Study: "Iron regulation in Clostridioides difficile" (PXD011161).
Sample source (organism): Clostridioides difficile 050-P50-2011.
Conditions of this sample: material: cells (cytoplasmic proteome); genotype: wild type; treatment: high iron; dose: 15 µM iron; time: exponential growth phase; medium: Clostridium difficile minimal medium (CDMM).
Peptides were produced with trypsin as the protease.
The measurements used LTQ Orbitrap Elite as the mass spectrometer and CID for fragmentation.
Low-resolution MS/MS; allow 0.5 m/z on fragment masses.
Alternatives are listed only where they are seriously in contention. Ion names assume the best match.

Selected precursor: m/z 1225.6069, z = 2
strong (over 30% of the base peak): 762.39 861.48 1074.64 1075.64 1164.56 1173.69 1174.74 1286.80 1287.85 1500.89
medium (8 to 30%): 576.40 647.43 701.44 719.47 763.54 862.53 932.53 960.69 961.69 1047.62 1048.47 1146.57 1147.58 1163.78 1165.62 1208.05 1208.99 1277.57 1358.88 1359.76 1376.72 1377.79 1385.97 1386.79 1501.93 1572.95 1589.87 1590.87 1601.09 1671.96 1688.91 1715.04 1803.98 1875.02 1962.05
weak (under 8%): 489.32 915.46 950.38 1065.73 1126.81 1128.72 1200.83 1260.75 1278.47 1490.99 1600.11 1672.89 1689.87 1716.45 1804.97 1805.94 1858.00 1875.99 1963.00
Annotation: 489.32: y4, 576.40: y5, 647.43: y6, 762.39: y7, 861.48: y8, 960.69: y9, 1074.64: y10, 1173.69: y11, 1286.80: y12, 1385.97: y13, 1500.89: y14, 1600.11: y15, 1715.04: y16, 950.38: b8, 1164.56: b10, 1277.57: b11, 1376.72: b12, 1589.87: b14, 1688.91: b15, 1803.98: b16, 1875.02: b17, 1962.05: b18, 719.47: b6-NH3, 932.53: b8-H2O, 1047.62: b9-H2O, 1146.57: b10-H2O, 1147.58: b10-NH3, 1260.75: b11-NH3, 1359.76: b12-NH3, 1671.96: b15-NH3, 1858.00: b17-NH3, 763.54: y7 M+1, 862.53: y8 M+1, 961.69: y9 M+1, 1075.64: y10 M+1, 1165.62: b10 M+1, 1174.74: y11 M+1, 1278.47: b11 M+1, 1287.85: y12 M+1, 1386.79: y13 M+1, 1501.93: y14 M+1, 1590.87: b14 M+1, 1672.89: b15-NH3 M+1, 1689.87: b15 M+1, 1804.97: b16 M+1, 1875.99: b17 M+1, 1963.00: b18 M+1
Sequence: SYLENEDVDVIVNVVDASNLSR 99%
Modified residues: none; Theoretical neutral mass: 2449.1973 Da; Mass error: +0.8 ppm; Cleavages seen: 13 of 21; From protein: Ferrous iron transport protein B (feoB2, Q180B7); Taxon: Clostridioides difficile; Stretches of unproven order: S1-E6, N19-R22